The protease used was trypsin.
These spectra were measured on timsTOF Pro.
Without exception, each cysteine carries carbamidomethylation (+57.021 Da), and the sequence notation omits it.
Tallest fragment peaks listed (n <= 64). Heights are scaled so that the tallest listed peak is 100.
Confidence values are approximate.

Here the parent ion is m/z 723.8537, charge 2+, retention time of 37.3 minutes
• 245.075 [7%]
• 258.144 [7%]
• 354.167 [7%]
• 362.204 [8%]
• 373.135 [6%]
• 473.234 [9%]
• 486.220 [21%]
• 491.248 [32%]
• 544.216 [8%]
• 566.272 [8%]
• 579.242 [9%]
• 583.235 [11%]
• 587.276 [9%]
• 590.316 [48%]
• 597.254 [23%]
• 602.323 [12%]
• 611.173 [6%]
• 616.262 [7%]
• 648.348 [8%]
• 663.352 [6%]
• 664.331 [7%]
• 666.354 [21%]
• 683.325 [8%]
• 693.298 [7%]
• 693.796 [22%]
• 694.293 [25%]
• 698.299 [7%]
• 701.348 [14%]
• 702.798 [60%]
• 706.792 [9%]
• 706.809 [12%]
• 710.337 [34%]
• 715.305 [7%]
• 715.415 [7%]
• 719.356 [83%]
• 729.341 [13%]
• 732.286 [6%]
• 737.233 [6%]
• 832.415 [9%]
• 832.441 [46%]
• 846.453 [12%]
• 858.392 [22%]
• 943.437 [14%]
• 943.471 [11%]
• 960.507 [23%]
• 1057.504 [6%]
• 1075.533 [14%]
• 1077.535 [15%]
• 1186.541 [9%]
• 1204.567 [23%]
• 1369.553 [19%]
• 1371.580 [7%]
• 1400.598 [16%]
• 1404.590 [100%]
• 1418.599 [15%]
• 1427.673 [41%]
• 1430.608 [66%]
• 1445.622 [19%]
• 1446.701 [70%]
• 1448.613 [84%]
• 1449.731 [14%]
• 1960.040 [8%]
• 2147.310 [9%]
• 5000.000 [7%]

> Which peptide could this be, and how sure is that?
ELEDQIEVESQK [confident, 99%]

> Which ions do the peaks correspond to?
y2-NH3 (258.14), b3-H2O (354.17), y3 (362.20), int EDQ (373.14), y4-H2O (473.23), int LEDQ (486.22), y4 (491.25), y5 (590.32), b5-H2O (597.25), y6-H2O (701.35), b6-H2O (710.34), y6 (719.36), y7 (832.44), y8-NH3 (943.47), y8 (960.51), y9-H2O (1057.50), y9 (1075.53), y10-H2O (1186.54), y10 (1204.57), p (1446.70)